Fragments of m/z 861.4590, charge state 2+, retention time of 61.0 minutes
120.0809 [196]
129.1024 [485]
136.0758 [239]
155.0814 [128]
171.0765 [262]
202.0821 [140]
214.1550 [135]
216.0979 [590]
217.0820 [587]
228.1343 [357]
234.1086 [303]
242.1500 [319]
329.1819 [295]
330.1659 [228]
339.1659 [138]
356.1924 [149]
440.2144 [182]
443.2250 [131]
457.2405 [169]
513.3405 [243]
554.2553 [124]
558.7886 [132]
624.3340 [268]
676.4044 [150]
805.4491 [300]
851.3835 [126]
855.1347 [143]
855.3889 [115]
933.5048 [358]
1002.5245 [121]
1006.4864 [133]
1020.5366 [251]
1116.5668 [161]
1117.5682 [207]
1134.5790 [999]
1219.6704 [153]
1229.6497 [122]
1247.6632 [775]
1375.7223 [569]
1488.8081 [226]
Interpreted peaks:
m/z 136.08: Y immonium
m/z 202.08: internal-SN
m/z 214.16: internal-IQ-CO
m/z 216.10: y2-H2O
m/z 217.08: y2-NH3
m/z 228.13: internal-NI
m/z 234.11: y2
m/z 242.15: internal-IQ
m/z 329.18: y3-H2O
m/z 330.17: y3-NH3
m/z 356.19: internal-NIQ
m/z 443.23: internal-SNIQ
m/z 457.24: y4-H2O
m/z 513.34: b5
m/z 558.79: b11-H2O^2
m/z 624.33: b12^2
m/z 676.40: b6
m/z 805.45: b7
m/z 933.50: b9
m/z 1002.52: b10-H2O
m/z 1020.54: b10
m/z 1116.57: b11-H2O
m/z 1117.57: b11-H2O+i
m/z 1134.58: b11
m/z 1219.67: a12
m/z 1229.65: b12-H2O
m/z 1247.66: b12
m/z 1375.72: b13
m/z 1488.81: b14
Call: KIGTIYEGASNIQLNT (confidence 99%)
PTMs: none
Formula: C75H124N20O26
Theoretical neutral mass: 1720.8996 Da
Precursor mass error: +2.3 ppm
Cleavages seen: 9 of 15
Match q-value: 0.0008
Taxon: Homo sapiens
Stretches of unproven order: K1-I5, G8-A9, N15-T16

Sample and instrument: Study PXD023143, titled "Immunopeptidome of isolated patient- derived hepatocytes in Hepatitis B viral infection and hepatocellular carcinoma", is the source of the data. Sampled organism(s): Homo sapiens. The spectra come from peptides that were not subjected to protease digestion. For these measurements the instrument was Orbitrap Fusion Lumos and fragmentation was done by HCD.